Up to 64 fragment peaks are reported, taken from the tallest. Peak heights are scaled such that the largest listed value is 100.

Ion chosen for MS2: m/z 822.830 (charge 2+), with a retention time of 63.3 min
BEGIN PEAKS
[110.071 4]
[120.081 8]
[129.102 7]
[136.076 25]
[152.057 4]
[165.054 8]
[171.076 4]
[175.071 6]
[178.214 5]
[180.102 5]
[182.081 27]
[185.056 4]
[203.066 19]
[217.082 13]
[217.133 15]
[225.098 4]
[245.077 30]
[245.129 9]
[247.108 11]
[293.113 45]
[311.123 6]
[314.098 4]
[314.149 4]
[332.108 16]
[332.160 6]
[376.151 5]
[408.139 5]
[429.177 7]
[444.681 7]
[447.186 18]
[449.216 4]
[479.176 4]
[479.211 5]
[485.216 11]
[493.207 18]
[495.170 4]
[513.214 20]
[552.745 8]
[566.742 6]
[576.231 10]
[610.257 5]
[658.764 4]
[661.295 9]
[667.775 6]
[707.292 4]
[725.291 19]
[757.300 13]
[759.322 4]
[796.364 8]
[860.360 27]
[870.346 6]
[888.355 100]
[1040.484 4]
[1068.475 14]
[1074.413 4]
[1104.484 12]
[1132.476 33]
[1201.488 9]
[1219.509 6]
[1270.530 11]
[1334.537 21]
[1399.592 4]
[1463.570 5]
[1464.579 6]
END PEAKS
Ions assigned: 182.081 y1; 311.123 y2; 757.300 y6; 376.151 b3; 513.214 b4; 725.291 b6; 888.355 b7; 444.681 b7++; 493.207 b8++; 1132.476 b9; 566.742 b9++; 1219.509 b10; 1334.537 b11; 667.775 b11++; 1463.570 b12; 293.113 y2-H2O; 408.139 y3-H2O; 495.170 y4-H2O; 449.216 b4-CH4SO; 661.295 b6-CH4SO; 870.346 b7-H2O; 1068.475 b9-CH4SO; 1201.488 b10-H2O; 1270.530 b11-CH4SO; 658.764 b11-H2O++; 485.216 a4; 860.360 a7; 1104.484 a9; 175.071 internal SD-CO; 185.056 internal SD-H2O; 203.066 internal SD; 217.082 internal DE-CO; 217.133 internal PF-CO; 245.077 internal DE; 245.129 internal PF; 314.098 internal SDE-H2O; 314.149 internal PFS-H2O; 332.108 internal SDE; 332.160 internal PFS; 447.186 internal PFSD; 479.176 internal FSDE; 576.231 internal PFSDE; 110.071 imm H; 120.081 imm F; 136.076 imm Y; 1464.579 b12 isotope
Putative peptide: LM(+15.99)DHPDYPFSDEY
Match confidence: 99%
Mods: oxidation on M2 | Chemical formula: C74H97N15O26S | Matched intensity: 87% | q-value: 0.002 | Source protein: Aldo-keto reductase family 1 member C4 (AKR1C4, P17516) | Order not shown by the fragments: L1-D3, P5-D6

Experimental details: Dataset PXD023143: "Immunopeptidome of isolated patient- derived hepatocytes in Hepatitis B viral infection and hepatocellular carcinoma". The sample was sourced from Homo sapiens. Recorded for this sample: extract: HLA-I bound peptides (immunoprecipitation). The workflow contained no protease digestion step. Instrument: Orbitrap Fusion Lumos (fragmentation by HCD).